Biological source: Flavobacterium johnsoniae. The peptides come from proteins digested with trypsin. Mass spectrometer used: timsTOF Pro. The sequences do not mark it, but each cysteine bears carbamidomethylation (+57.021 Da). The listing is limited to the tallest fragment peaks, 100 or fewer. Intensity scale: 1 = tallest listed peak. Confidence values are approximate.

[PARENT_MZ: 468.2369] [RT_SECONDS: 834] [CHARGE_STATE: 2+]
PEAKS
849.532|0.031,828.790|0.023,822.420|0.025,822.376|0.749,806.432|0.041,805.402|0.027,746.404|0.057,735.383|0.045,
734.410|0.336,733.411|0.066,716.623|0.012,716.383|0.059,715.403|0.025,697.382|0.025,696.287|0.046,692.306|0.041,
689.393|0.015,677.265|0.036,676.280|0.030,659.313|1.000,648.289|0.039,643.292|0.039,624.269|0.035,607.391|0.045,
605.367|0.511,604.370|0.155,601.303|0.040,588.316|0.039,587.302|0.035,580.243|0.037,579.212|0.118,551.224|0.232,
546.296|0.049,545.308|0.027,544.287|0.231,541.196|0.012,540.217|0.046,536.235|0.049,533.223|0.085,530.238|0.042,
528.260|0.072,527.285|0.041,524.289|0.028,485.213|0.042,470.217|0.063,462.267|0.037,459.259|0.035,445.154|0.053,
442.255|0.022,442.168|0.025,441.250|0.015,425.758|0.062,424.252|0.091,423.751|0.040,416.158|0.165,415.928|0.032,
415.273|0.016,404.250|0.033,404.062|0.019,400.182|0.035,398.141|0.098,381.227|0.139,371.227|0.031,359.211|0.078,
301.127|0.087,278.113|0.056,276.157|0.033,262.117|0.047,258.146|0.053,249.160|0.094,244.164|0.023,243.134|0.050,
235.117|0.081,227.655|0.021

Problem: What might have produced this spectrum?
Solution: LYDYHPK 0.99

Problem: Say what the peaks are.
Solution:
* 244.164 = y2+
* 249.160 = a2+
* 381.227 = y3+
* 416.158 = internal-DYH
* 544.287 = y4+
* 659.313 = y5+
* 692.306 = b5+
* 822.376 = y6+

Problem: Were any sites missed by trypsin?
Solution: Missed cleavages: none.

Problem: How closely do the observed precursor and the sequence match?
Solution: The calculated value is m/z 468.2347, and the resulting error is +4.7 ppm.